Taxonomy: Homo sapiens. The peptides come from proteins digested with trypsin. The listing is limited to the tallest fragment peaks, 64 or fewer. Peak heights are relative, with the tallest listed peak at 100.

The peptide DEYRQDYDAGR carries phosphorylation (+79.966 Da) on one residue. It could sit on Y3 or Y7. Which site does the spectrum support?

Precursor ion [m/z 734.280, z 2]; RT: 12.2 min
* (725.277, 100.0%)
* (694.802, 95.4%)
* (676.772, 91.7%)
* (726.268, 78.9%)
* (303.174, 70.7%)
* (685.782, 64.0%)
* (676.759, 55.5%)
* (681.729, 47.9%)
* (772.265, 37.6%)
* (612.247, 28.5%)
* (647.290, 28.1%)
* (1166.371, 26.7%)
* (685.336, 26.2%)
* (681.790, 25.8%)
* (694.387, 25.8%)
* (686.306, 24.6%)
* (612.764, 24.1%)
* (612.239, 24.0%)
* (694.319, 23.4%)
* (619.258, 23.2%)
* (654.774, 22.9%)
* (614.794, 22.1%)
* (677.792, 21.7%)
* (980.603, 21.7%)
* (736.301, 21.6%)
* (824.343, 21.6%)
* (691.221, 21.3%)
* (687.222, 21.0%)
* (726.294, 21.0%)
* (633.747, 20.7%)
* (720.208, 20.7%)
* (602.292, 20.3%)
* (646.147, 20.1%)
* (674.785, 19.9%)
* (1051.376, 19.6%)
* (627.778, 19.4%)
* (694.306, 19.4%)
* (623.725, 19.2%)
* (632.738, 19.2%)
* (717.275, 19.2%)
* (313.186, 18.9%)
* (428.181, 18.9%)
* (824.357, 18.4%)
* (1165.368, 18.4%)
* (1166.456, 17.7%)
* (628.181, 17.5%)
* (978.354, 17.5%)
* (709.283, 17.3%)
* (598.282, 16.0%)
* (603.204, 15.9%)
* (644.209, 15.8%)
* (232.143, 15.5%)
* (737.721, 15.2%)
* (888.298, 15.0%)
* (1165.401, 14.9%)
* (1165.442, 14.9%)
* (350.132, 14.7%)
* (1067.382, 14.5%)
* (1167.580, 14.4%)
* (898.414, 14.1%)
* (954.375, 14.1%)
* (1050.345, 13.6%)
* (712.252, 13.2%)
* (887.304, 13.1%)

Y3 carries the modification: DEY[Phospho]RQDYDAGR. The ions b5 at 772.265 and y7 at 824.357 fit Y3 and not Y7.

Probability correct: 0.99
Matched peaks: {"232.143": "y2", "303.174": "y3", "612.247": "y9²⁺", "644.209": "b4", "676.772": "y10²⁺", "725.277": "precursor-H2O²⁺", "772.265": "b5", "824.357": "y7", "887.304": "b6", "1050.345": "b7", "1165.368": "b8"}